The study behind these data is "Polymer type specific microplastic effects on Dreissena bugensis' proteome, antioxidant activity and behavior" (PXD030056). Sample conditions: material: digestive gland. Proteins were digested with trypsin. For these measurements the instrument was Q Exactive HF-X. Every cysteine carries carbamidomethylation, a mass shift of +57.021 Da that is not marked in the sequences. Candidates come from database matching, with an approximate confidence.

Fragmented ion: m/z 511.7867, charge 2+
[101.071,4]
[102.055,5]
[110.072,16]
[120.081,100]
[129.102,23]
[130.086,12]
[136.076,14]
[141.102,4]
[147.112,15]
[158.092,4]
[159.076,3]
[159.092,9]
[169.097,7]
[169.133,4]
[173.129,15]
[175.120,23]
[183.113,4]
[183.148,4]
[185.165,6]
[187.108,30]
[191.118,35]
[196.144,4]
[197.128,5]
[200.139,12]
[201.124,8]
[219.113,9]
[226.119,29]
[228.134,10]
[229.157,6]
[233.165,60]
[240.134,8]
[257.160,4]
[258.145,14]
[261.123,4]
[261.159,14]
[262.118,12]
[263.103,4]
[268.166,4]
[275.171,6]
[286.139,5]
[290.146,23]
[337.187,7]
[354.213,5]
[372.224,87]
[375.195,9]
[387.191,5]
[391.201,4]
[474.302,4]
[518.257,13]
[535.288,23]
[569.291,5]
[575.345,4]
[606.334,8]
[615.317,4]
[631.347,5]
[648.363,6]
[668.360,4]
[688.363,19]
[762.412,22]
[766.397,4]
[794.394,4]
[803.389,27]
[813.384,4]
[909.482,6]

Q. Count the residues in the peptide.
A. 8 residues in total.

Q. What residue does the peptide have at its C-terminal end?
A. Lysine, K.

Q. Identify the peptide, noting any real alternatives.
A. LFNIYPQK
How sure: 99%

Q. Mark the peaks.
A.
120.081,imm F
372.224,y3
233.165,a2
226.119,int(PQ)
535.288,y4
129.102,y1-H2O
762.412,y6
147.112,y1
261.159,b2
136.076,imm Y
258.145,y2-NH3
518.257,y4-NH3
262.118,int(FN)
200.139,int(NI-CO)
130.086,y1-NH3
228.134,int(NI)
275.171,y2
909.482,y7
354.213,y3-H2O
631.347,y5-NH3
101.071,imm Q
257.160,y2-H2O
261.123,int(YP)

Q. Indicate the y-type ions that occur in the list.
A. y1, y2, y3, y4, y6 and y7.